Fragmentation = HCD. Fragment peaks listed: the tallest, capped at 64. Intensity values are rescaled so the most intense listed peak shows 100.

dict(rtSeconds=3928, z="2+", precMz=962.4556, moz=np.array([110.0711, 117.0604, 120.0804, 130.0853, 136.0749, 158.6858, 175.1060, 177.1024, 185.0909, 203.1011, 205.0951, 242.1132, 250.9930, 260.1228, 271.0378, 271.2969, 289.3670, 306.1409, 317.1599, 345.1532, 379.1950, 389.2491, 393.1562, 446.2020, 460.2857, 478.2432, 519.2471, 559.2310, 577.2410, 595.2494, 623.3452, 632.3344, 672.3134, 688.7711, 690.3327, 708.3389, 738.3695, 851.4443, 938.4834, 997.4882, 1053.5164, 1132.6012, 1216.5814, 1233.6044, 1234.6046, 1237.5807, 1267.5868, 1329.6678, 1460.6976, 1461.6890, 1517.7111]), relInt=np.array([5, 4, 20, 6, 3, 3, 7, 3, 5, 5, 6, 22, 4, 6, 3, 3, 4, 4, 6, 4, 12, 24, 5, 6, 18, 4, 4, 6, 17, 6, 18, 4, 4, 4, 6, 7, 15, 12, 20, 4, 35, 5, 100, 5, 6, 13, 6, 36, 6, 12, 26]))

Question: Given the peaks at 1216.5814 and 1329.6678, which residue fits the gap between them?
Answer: The interval measures 113.0864 and matches leucine or isoleucine (L/I), residue mass 113.0841.

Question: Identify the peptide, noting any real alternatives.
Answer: TTGFGMIYDSLDYAKKN 90%

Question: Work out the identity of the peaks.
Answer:
ion	m/z
y_3	389.25
y_4	460.29
y_5	623.35
y_6	738.37
y_7	851.44
y_8	938.48
y_9	1053.52
y_10	1216.58
y_11	1329.67
y_12	1460.70
y_13	1517.71
b_2	203.10
b_3	260.12
b_6	595.25
b_7	708.34
b_2-H2O	185.09
b_3-H2O	242.11
b_5-H2O	446.20
b_6-H2O	577.24
b_7-H2O	690.33
a_2	175.11
internal GF-CO	177.10
internal GF	205.10
internal TGF	306.14
internal GFGM	393.16
immonium F	120.08
immonium Y	136.07

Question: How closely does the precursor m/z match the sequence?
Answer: A theoretical m/z of 962.4615 puts the error at -6.1 ppm.

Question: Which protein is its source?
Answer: Small ribosomal subunit protein eS24 (RPS24, P62847), residues 69 to 85.